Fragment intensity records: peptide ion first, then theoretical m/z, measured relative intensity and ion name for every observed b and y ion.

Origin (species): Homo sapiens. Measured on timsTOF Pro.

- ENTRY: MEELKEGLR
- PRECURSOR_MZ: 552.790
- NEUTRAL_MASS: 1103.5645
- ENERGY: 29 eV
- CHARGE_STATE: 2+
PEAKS
261.090 (60) b2
288.203 (50) y2
345.224 (100) y3
390.133 (48) b3
474.267 (57) y4
503.217 (35) b4
602.362 (80) y5
715.446 (55) y6
844.489 (47) y7
973.531 (51) y8

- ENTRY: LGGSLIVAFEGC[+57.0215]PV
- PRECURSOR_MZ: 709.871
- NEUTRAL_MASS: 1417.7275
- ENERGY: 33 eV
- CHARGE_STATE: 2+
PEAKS
375.170 (100) y3
428.250 (17) b5
708.302 (25) y6
711.440 (87) b8
779.339 (57) y7
1204.603 (74) b12

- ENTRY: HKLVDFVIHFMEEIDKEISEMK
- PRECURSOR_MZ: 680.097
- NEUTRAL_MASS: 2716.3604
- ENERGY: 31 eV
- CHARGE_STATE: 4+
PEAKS
370.708 (81) b6++
432.728 (98) y7++
494.228 (84) y4
545.314 (100) b9++
618.848 (14) b10++
736.355 (94) y6
740.409 (60) b6
814.881 (81) y13++
883.410 (67) y14++
939.952 (30) y15++
952.561 (57) b8
979.477 (30) y8
1236.689 (14) b10

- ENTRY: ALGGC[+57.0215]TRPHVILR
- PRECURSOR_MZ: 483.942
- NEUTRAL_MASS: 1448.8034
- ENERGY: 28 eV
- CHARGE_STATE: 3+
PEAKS
288.203 (32) y2
299.171 (20) b4
401.287 (5) y3
445.788 (21) y7++
496.312 (25) y8++
500.355 (33) y4
576.327 (18) y9++
604.838 (54) y10++
633.348 (100) y11++
637.414 (16) y5
638.353 (38) b12++
689.890 (20) y12++
734.467 (20) y6

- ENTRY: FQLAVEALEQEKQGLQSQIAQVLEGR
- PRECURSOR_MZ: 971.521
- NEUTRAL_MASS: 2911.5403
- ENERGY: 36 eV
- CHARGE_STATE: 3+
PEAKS
232.140 (51) y2
276.134 (31) b2
361.183 (59) y3
389.218 (26) b3
460.255 (66) b4
474.267 (56) y4
550.807 (55) y10++
559.324 (53) b5
573.336 (49) y5
614.836 (41) y11++
671.378 (36) y12++
688.366 (54) b6
701.394 (32) y6
757.896 (34) b13++
759.404 (26) b7
763.918 (34) y14++
772.431 (34) y7
786.407 (80) b14++
827.965 (34) y15++
872.488 (21) b8
885.515 (47) y8
892.487 (45) y16++
906.978 (34) b16++
950.494 (57) b17++
956.516 (77) y17++
1001.530 (18) b9
1013.574 (27) y9
1014.523 (50) b18++
1021.037 (29) y18++
1071.066 (100) b19++
1100.606 (18) y10
1106.584 (28) b20++
1113.098 (43) y20++
1129.589 (17) b10
1170.613 (45) b21++
1177.619 (35) y21++
1220.148 (37) b22++
1227.153 (42) y22++
1228.664 (18) y11
1258.631 (42) b11
1262.672 (47) y23++
1276.690 (30) b23++
1319.214 (44) y24++
1341.211 (16) b24++
1341.749 (49) y12
1386.726 (17) b12
1514.785 (34) b13
1571.806 (17) b14
1684.891 (8) b15

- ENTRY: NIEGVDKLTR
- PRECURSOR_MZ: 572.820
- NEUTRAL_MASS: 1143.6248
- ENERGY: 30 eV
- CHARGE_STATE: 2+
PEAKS
357.177 (65) b3
389.251 (19) y3
414.198 (15) b4
513.267 (21) b5
517.346 (100) y4
632.373 (59) y5
731.441 (15) y6
788.462 (28) y7
917.505 (20) y8
1030.589 (14) y9

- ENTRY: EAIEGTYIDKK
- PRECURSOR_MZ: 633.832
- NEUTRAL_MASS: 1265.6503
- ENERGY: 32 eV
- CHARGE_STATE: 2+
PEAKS
201.087 (14) b2
275.208 (59) y2
314.171 (48) b3
390.235 (58) y3
443.214 (42) b4
500.235 (16) b5
503.319 (18) y4
601.283 (7) b6
666.382 (52) y5
764.346 (16) b7
767.430 (25) y6
824.451 (80) y7
877.430 (37) b8
953.494 (100) y8
992.457 (7) b9
1066.578 (61) y9
1120.552 (23) b10
1137.615 (24) y10

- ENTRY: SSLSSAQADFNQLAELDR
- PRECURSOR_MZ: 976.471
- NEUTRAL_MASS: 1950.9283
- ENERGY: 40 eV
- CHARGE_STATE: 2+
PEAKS
288.155 (13) b3
290.146 (23) y2
375.187 (90) b4
403.230 (60) y3
462.219 (67) b5
532.273 (93) y4
533.257 (50) b6
603.310 (100) y5
661.315 (49) b7
716.394 (50) y6
732.352 (74) b8
844.452 (28) y7
847.379 (62) b9
958.495 (47) y8
1105.564 (26) y9
1108.491 (49) b11
1220.591 (52) y10
1236.549 (35) b12
1291.628 (58) y11
1349.633 (21) b13
1419.686 (23) y12
1420.670 (71) b14
1490.723 (44) y13
1549.713 (26) b15
1577.755 (21) y14

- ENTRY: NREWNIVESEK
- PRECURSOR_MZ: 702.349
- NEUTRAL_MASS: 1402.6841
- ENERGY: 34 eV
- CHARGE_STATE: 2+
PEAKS
492.230 (100) y4
700.316 (16) b5
813.400 (96) b6
912.469 (16) b7
1041.511 (16) b8
1128.543 (69) b9

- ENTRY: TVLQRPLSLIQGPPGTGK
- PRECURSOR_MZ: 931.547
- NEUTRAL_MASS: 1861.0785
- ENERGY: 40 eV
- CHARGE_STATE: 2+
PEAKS
305.182 (70) y3
556.309 (47) y6
598.367 (96) b5
613.330 (19) y7
1054.589 (38) y11
1121.704 (53) b10
1249.763 (19) b11
1264.726 (100) y13

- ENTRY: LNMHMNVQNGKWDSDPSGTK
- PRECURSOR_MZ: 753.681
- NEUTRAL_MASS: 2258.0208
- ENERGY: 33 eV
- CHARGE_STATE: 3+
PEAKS
489.267 (59) y5
627.274 (56) b5
634.305 (13) b11++
882.404 (100) y16++
885.888 (80) b15++
992.432 (28) y9
1291.591 (70) y12

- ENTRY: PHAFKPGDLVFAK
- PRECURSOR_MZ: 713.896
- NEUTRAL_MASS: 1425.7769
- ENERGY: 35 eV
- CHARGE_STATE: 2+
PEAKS
218.150 (100) y2
235.119 (67) b2
306.156 (98) b3
365.218 (50) y3
453.224 (36) b4
464.287 (54) y4
577.371 (41) y5
581.319 (37) b5
692.398 (35) y6
749.419 (9) y7
846.472 (80) y8
850.421 (36) b8
974.567 (77) y9
1062.573 (18) b10
1121.635 (24) y10
1192.672 (60) y11
1209.641 (9) b11

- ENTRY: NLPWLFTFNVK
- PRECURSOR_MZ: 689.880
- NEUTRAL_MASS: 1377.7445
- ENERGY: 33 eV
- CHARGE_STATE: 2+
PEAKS
608.340 (100) y5
755.409 (75) y6
868.493 (53) y7
1054.572 (90) y8
1151.625 (44) y9

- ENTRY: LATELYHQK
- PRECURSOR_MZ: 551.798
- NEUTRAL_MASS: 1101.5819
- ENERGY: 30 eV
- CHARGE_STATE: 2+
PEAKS
412.230 (100) y3
575.294 (32) y4
688.378 (29) y5
817.420 (59) y6
918.468 (27) y7
989.505 (49) y8